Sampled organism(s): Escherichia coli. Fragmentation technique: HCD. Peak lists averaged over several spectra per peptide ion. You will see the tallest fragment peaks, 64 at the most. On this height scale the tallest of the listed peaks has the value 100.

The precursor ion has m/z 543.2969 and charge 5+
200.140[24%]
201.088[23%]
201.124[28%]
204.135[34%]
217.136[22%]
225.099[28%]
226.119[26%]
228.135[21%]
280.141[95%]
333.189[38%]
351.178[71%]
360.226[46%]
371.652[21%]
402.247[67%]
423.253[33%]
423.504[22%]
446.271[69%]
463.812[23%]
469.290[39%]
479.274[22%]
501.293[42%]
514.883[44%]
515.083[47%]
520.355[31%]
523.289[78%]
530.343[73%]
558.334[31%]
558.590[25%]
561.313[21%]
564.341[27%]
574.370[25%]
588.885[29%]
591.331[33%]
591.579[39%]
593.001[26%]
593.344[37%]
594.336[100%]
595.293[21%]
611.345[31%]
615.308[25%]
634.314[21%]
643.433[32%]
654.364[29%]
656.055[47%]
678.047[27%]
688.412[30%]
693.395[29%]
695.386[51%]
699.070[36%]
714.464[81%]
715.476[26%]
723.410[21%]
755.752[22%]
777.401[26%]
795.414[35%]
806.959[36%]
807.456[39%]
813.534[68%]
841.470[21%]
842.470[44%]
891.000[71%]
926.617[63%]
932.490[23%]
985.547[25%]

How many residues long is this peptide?
It contains 24 residues.

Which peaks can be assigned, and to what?
402.247 y3 +QRV; 530.343 y4 +K; 714.464 y6 +AL; 813.534 y7 +V; 926.617 y8 +L; 463.812 y8^2; 520.355 y9^2 +L; 588.885 y10^2 +H; 446.271 y11^3 +C[Carbamidomethyl]; 806.959 y13^2 +EF; 842.470 y14^2 +A; 891.000 y15^2 +P; 594.336 y15^3; 755.752 y19^3; 514.883 y22^5 +HAP; 280.141 b3 +AAH; 351.178 b4 +A; 795.414 b8; 615.308 b12^2; 558.590 b15^3 +FC[Carbamidomethyl]H; 777.401 b8-H2O; 201.088 int AE; 201.124 int IS; 225.099 int SH; 515.083 y22^5 isotope; 715.476 y6 isotope; 807.456 y13^2 isotope

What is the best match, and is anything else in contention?
AAHAPFISHPAEFC[Carbamidomethyl]HLLVALKQRV
Confidence in the match: 99%